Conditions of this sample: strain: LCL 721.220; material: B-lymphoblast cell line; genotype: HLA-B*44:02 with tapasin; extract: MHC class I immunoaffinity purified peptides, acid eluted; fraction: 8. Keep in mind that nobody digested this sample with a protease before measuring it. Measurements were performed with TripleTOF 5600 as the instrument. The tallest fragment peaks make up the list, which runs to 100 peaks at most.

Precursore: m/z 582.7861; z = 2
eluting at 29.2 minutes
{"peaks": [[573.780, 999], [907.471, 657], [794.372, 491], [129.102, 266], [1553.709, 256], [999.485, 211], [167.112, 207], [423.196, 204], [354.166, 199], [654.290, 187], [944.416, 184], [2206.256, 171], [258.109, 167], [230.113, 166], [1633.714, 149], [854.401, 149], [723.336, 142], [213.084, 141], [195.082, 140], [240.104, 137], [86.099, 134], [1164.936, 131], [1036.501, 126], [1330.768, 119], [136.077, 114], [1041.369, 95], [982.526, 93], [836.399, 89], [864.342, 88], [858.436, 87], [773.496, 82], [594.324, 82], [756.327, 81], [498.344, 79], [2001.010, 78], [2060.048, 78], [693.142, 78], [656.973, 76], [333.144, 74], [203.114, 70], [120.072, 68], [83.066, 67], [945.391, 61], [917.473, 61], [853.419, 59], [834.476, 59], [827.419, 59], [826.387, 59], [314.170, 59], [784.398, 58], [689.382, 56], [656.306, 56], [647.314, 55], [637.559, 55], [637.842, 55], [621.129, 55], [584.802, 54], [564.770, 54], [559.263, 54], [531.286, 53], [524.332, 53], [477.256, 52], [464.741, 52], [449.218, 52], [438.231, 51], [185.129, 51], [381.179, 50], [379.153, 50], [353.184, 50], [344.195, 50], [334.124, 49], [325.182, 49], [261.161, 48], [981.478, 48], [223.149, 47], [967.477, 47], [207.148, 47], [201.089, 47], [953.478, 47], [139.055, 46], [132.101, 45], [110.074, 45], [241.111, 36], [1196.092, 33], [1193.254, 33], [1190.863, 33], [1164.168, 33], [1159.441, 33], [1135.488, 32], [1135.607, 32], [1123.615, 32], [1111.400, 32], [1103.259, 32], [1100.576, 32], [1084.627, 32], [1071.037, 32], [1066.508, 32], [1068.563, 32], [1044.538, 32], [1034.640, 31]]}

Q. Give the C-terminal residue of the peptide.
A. F (phenylalanine).

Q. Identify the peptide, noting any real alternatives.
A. {"QEIAERGSQF": 0.99}

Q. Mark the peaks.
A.
ion	m/z
y3	381.18
y6	723.34
y7	794.37
y8	907.47
y9	1036.50
b2	258.11
b7	784.40
b9	999.49
b3-H2O	353.18
b3-NH3	354.17
b8-H2O	853.42
b8-NH3	854.40
b9-H2O	981.48
a2	230.11
parent-H2O++	573.78
internal EIA	314.17
L/I immonium	86.10